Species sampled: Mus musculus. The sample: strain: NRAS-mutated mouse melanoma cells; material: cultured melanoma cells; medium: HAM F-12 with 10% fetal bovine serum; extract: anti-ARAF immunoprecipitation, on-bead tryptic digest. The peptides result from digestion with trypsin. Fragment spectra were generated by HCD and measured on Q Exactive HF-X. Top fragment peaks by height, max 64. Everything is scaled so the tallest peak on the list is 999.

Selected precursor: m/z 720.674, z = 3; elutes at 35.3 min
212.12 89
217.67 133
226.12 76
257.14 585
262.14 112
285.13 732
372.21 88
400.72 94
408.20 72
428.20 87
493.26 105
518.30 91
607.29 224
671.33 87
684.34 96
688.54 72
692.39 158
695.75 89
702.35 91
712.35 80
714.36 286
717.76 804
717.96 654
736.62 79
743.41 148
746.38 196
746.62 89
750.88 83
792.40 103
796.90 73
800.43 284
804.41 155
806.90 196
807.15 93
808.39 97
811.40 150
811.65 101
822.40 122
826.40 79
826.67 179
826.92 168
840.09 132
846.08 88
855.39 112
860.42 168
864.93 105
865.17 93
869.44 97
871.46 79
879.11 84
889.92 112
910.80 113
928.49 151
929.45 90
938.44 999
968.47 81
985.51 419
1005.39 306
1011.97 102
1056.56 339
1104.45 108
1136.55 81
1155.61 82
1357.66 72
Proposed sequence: HFPYEESDVAGGAGPQSQRK, probability 0.99
PTMs: none
Calculated monoisotopic mass: 2159.0032 Da
Share of listed intensity explained: 46%
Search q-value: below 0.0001
Protein: Myotubularin-related protein 13 (Sbf2, E9PXF8)
Location: 1626-1645
Observed mass: 2159.000 Da
Stretches of unproven order: S7-D8, P15-Q16, S17-K20
Fragment matches:
ion	m/z
internal PQ	226.12
a2	257.14
b2	285.13
y6++	372.21
y7++	400.72
y10++	493.26
y4	518.30
y6	743.41
y7	800.43
y16++	808.39
y8	871.46
y17++	889.92
y9	928.49
y18++	938.44
y10-NH3	968.47
y10	985.51
b8	1005.39
y19++	1011.97
y11	1056.56
b9	1104.45
y12	1155.61
y14	1357.66